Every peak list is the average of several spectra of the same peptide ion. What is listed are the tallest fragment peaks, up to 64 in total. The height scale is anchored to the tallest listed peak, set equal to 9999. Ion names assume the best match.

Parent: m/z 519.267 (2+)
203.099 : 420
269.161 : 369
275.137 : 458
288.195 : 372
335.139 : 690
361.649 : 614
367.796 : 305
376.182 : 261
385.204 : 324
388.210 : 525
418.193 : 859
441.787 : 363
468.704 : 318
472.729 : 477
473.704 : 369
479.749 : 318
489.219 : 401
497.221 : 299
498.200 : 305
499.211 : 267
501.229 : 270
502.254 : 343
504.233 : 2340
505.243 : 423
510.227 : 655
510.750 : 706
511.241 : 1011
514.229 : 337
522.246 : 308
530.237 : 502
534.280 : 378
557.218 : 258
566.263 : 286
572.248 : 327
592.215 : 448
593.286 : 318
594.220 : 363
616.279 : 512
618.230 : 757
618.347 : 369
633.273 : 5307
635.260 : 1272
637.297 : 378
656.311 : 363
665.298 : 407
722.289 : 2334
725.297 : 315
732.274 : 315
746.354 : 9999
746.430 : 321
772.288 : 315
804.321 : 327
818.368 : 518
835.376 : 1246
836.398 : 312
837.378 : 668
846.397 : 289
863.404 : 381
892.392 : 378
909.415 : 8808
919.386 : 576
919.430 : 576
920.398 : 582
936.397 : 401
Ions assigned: b2-NH3 (275.137), y4 (504.233), y4 isotope (505.243), precursor-NH3++ (510.750), b4 (534.280), y5 (633.273), y6 (746.354), b7 (863.404), y7-NH3 (892.392), y7 (909.415)
Hits:
* KYLEEEAR | 0.99
Modified residues: none
Formula: C45H72N12O16
Monoisotopic mass: 1036.5189 Da
Bonds covered: 5 of 7

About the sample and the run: Derived from Zea mays. Dissociation method: CID.